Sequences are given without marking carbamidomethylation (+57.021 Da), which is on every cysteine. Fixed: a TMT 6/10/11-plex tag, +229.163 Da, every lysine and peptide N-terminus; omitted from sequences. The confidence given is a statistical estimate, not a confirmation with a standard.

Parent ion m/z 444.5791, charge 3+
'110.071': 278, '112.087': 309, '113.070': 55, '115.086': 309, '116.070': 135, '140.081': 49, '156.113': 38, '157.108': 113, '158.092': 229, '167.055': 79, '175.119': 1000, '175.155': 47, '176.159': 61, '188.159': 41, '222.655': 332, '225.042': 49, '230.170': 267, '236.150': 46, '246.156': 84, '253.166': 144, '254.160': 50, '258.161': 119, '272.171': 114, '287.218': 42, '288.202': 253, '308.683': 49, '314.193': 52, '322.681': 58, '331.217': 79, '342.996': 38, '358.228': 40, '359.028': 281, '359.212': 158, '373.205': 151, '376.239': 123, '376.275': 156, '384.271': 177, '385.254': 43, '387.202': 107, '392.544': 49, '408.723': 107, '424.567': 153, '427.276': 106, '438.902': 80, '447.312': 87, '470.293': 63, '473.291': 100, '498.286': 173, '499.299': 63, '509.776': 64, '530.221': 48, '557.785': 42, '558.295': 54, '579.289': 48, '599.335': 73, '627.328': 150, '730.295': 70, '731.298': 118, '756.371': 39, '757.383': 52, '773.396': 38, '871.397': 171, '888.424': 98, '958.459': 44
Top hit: EREEDLRR (confidence 99%)
PTMs: only the fixed ones
Chemical formula: C51[13C]4H95N18[15N]O19
Precursor mass error: -0.1 ppm
Intensity explained: 47%
Cleavages seen: 7 of 7
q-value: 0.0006
Order taken from the database: none
Fragment matches: y1 (175.119); y3 2+ (222.655); imm(R-NH3) (112.087); intact tag (230.170); y1-NH3 (158.092); b2-NH3 (498.286); b5-NH3 (871.397); b1 (359.212); b3-NH3 (627.328); b2 2+ (258.161); y1-H2O (157.108); b4 2+ (387.202); y3-NH3 (427.276); b5 (888.424); p-NH3 3+ (438.902); y2 (331.217); b3 2+ (322.681); y2-NH3 (314.193); int REED (530.221); b4-NH3 (756.371); b4 (773.396)

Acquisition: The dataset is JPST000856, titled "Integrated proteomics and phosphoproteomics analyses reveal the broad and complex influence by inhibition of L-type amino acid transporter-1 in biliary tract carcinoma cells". Source species: Homo sapiens. Sample details: strain: KKU-213; material: biliary tract cancer cells; extract: whole proteome. The digestion used trypsin. The mass spectrometer was Q Exactive.